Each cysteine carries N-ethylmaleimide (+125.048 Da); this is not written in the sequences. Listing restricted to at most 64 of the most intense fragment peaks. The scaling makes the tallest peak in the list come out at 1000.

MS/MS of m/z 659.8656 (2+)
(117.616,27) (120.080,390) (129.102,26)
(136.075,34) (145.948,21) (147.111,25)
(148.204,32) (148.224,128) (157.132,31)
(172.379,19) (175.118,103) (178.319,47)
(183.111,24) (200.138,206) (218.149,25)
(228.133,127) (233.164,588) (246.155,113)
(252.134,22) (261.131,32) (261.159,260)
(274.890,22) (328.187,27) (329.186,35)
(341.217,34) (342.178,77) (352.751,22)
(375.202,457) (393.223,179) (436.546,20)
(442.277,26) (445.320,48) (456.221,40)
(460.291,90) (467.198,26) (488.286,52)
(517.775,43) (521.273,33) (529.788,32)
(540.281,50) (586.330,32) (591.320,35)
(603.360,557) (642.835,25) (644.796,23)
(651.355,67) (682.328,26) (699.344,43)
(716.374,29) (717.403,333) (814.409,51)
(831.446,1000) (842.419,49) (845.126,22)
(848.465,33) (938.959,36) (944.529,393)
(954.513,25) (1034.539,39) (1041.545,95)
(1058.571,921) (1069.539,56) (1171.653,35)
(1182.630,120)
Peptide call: FLNINNPIFAR
Confidence: very strong, 99%
Alternative assignments: nothing close
Modified residues: none
Molecular formula: C62H95N17O15
Precursor error: -2.1 ppm
Intensity explained: 82%
Backbone bonds with an ion: 9 of 10
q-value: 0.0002
Observed mass: 1317.717 Da
Stretches of unproven order: P7-I8
Peaks accounted for: 120.080 [immonium F]; 175.118 [y1]; 200.138 [internal-LN-CO]; 228.133 [internal-LN]; 233.164 [a2]; 246.155 [y2]; 261.159 [b2]; 341.217 [internal-LNI]; 342.178 [internal-NIN]; 375.202 [b3]; 393.223 [y3]; 456.221 [internal-NINN]; 460.291 [a4]; 488.286 [b4]; 521.273 [y9-NH3 2+]; 529.788 [y9 2+]; 586.330 [y10 2+]; 603.360 [y5]; 651.355 [parent-NH3 2+]; 699.344 [b6-NH3]; 716.374 [b6]; 717.403 [y6]; 831.446 [y7]; 944.529 [y8]; 1041.545 [y9-NH3]; 1058.571 [y9]; 1171.653 [y10]

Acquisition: Organisms in this study: Yarrowia lipolytica and Rhodotorula toruloides. Sample details: strain: IFO0880; material: cells; method: label-free data-dependent acquisition, Orbitrap Fusion Lumos. Cleavage enzyme: trypsin. Fragmentation by HCD.